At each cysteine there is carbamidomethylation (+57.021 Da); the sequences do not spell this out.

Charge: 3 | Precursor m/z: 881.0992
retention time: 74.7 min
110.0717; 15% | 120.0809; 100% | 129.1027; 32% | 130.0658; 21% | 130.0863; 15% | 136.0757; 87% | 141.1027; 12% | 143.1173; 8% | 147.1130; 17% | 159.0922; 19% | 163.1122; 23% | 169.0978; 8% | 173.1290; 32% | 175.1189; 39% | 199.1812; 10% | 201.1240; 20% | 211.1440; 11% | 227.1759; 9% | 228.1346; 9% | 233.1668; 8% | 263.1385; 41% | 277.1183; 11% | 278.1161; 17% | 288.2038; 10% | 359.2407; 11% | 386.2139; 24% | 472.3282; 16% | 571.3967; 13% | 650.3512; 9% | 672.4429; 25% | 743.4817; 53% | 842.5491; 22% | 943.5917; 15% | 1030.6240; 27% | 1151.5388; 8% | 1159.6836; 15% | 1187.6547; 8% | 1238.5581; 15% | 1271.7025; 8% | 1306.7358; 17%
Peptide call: YNYQADSSGSYVFESTVATVLALR 99%
Calculated monoisotopic mass: 2640.2708 Da
Precursor error: +1.9 ppm
Intensity explained: 66%
Bond coverage: 13 of 23
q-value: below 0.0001
Source protein: Alanine--tRNA ligase (AARS, G1SW24)
Location: 472-495
Organism: Oryctolagus cuniculus
Order taken from the database: Y1-N2, Y3-V12
Ions assigned:
110.0717; 15% unassigned | 120.0809; 100% immonium F | 129.1027; 32% unassigned | 130.0658; 21% unassigned | 130.0863; 15% unassigned | 136.0757; 87% immonium Y | 141.1027; 12% unassigned | 143.1173; 8% unassigned | 147.1130; 17% unassigned | 159.0922; 19% unassigned | 163.1122; 23% unassigned | 169.0978; 8% unassigned | 173.1290; 32% int(TV-CO) | 175.1189; 39% y1+ | 199.1812; 10% unassigned | 201.1240; 20% int(TV) | 211.1440; 11% unassigned | 227.1759; 9% unassigned | 228.1346; 9% unassigned | 233.1668; 8% unassigned | 263.1385; 41% int(YV) | 277.1183; 11% int(FE) | 278.1161; 17% b2+ | 288.2038; 10% y2+ | 359.2407; 11% y3+ | 386.2139; 24% unassigned | 472.3282; 16% y4+ | 571.3967; 13% y5+ | 650.3512; 9% unassigned | 672.4429; 25% y6+ | 743.4817; 53% y7+ | 842.5491; 22% y8+ | 943.5917; 15% y9+ | 1030.6240; 27% y10+ | 1151.5388; 8% unassigned | 1159.6836; 15% y11+ | 1187.6547; 8% unassigned | 1238.5581; 15% unassigned | 1271.7025; 8% unassigned | 1306.7358; 17% y12+

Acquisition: The sample was sourced from Oryctolagus cuniculus. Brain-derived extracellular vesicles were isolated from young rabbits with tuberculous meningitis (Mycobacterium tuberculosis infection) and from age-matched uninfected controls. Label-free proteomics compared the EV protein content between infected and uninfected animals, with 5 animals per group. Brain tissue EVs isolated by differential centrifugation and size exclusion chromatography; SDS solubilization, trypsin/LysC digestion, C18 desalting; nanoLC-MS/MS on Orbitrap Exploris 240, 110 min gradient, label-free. Conditions of this sample: material: brain-derived extracellular vesicles. Proteins were proteolysed with trypsin. Spectra were acquired on Orbitrap Exploris 240.